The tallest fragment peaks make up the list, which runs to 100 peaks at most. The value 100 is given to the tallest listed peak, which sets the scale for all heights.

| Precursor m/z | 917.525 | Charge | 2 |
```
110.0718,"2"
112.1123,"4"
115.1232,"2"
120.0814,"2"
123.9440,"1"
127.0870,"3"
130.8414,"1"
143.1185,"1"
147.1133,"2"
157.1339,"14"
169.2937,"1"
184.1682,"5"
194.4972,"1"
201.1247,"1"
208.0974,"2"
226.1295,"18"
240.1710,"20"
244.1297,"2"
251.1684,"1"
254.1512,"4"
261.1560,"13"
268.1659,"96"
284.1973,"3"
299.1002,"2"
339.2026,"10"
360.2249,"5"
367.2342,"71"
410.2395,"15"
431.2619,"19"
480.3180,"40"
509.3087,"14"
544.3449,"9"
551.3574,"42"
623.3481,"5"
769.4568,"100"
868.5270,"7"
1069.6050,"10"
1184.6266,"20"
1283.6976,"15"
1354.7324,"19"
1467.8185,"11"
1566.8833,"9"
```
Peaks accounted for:
112.11  a1
147.11  y1
240.17  a2
244.13  y2-NH3
261.16  y2
268.17  b2
284.20  int. VLA
339.20  int. PQI
360.22  y3
367.23  b3
410.24  int. PQIA
431.26  y4
480.32  b4
509.31  int. PQIAV
544.34  y5
551.36  b5
623.35  int. PQIAVN
769.46  y7
868.53  y8
1069.61  y10
1184.63  y11
1283.70  y12
1354.73  y13
1467.82  y14
1566.88  y15
Plausible peptides:
1) (+26.02)-IQVLAVDNSVPQIAVNK | 90%
Explained intensity: 90%
Organism: Homo sapiens
Neutral mass: 1833.035 Da
Residues whose order the peaks leave open: I1-Q2, N8-S9, P11-Q12

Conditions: The sample was prepared from Homo sapiens. Sample conditions: material: amniotic fluid. Digested with trypsin. Acquired on Orbitrap Exploris 480.